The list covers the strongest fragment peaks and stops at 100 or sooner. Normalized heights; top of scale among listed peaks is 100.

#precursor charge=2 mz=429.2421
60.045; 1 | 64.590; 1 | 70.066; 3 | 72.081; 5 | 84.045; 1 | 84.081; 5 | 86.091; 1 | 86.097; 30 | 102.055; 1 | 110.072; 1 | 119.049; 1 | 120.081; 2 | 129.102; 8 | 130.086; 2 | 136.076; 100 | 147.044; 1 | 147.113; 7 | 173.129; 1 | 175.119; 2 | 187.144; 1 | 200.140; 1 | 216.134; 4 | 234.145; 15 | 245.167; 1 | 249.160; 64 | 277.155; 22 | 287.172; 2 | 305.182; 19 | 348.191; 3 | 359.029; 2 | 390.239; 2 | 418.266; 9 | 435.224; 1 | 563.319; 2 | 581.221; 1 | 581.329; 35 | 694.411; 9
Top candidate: YLYLASK
Probability correct: 0.99
Not ruled out: n/a
Mods: none | Formula: C42H64N8O11 | Calculated monoisotopic mass: 856.4695 Da | Error: +0.2 ppm | Bonds covered: 6 of 6 | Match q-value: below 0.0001 | Neutral mass: 856.470 Da
Matched peaks: 60.045 imm. S | 84.081 imm. K-NH3 | 86.097 imm. L/I | 129.102 y1-H2O | 130.086 y1-NH3 | 136.076 imm. Y | 147.113 y1 | 216.134 y2-H2O | 234.145 y2 | 249.160 a2 | 277.155 b2 | 287.172 y3-H2O | 305.182 y3 | 348.191 int. YLA | 390.239 int. LYL | 418.266 y4 | 435.224 int. YLAS | 563.319 y5-H2O | 581.329 y5 | 694.411 y6

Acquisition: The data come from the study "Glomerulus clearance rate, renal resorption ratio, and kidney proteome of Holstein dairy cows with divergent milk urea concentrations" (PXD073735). Taxon: Bos taurus. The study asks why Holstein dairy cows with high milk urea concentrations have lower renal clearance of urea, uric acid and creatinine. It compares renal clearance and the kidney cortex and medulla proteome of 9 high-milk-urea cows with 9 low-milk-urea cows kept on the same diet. The sample: strain: German Holstein; material: kidney cortex and medulla; medium: total mixed ration, 15% crude protein. The peptides result from digestion with trypsin. Which instrument? Q Exactive HF.